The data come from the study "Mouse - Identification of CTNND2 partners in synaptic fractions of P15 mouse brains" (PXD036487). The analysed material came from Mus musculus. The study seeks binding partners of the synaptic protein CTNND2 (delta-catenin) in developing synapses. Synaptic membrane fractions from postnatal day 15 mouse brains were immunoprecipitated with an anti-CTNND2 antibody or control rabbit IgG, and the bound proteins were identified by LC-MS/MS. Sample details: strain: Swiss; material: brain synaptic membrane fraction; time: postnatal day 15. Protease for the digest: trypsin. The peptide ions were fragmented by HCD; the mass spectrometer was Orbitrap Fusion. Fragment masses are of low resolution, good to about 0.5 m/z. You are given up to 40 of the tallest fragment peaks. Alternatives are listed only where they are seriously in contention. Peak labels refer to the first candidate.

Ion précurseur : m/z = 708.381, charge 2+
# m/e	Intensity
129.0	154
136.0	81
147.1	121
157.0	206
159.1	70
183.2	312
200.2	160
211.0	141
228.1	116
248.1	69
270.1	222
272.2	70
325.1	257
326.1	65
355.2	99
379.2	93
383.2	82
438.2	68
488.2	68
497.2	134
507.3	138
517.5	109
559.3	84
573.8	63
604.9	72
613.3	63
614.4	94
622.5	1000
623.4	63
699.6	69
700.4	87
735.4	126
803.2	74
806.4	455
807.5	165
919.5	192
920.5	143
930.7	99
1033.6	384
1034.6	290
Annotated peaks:
- y1 +K, 147.1
- y2 +T, 248.1
- y3 +M, 379.2
- y4 +K, 507.3
- y6 +ID, 735.4
- y7 +A, 806.4
- y8 +I, 919.5
- y9 +N, 1033.6
- y9^2+, 517.5
- y10^2+ +L, 573.8
- y11^2+ +P, 622.5
- b3 +GDP, 270.1
- b4 +L, 383.2
- b5 +N, 497.2
- y1-H2O, 129.0
- a4, 355.2
- parent-H2O^2+, 699.6
- y7 isotope, 807.5
- y8 isotope, 920.5
- y9 isotope, 1034.6
Ranked matches: {"GDPLNIAIDKMTK": 0.99}
Modifications: none
Elemental formula: C61H106N16O20S
Protein: Catenin alpha-2 (Ctnna2, Q61301)
Position in protein: 359-371
Taxon: Mus musculus
Precursor neutral mass: 1414.747 Da
Stretches of unproven order: G1-D2, I8-D9